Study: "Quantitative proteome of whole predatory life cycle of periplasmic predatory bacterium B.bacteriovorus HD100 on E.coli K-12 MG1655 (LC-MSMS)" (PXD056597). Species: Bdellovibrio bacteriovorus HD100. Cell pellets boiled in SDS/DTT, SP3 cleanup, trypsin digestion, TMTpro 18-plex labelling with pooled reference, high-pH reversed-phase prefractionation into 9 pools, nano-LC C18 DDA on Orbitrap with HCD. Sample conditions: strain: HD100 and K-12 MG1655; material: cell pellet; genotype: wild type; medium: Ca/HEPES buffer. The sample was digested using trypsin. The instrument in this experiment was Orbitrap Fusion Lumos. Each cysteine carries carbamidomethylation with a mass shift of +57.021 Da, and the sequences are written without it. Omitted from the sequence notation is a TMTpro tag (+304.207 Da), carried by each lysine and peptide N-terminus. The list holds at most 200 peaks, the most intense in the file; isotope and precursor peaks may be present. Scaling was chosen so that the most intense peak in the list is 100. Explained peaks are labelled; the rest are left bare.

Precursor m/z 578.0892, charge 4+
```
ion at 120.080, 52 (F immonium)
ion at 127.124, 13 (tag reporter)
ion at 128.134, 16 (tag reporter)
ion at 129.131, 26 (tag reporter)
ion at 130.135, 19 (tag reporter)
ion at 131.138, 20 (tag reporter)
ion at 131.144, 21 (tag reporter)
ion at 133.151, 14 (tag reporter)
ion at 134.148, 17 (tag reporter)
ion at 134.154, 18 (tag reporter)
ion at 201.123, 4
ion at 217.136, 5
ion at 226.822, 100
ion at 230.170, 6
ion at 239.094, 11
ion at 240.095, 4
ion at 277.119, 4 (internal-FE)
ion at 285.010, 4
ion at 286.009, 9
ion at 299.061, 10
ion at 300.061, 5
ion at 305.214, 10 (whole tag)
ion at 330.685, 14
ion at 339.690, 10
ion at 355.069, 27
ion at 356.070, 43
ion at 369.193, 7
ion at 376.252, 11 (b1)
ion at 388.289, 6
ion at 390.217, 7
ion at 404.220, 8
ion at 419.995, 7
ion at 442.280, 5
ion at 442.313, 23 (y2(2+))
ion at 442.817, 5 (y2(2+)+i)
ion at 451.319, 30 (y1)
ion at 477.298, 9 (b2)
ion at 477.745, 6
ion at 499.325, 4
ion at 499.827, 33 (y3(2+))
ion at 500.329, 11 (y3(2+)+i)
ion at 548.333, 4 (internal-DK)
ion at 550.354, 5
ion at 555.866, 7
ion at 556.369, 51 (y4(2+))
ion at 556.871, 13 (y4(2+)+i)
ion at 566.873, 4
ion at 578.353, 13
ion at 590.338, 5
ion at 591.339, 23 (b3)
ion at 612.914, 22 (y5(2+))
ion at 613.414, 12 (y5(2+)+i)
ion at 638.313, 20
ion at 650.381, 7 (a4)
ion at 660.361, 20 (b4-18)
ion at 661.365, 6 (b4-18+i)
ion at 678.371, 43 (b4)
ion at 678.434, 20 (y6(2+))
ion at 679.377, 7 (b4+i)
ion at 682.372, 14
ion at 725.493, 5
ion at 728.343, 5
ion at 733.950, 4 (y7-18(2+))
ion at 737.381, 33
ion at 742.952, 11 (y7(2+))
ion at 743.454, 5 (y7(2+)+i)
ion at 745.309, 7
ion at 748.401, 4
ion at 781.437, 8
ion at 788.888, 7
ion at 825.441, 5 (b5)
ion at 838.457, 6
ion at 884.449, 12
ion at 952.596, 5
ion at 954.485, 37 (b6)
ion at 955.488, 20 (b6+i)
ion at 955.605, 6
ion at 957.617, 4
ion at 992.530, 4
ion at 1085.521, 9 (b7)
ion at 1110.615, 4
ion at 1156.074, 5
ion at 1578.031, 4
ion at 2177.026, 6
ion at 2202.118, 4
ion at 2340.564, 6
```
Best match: ATNSFEMLLDKK
Confidence: fair, 75%
Other candidates: ATNSFEMILDKK (speculative, 20%)
Measured neutral mass: 2308.328 Da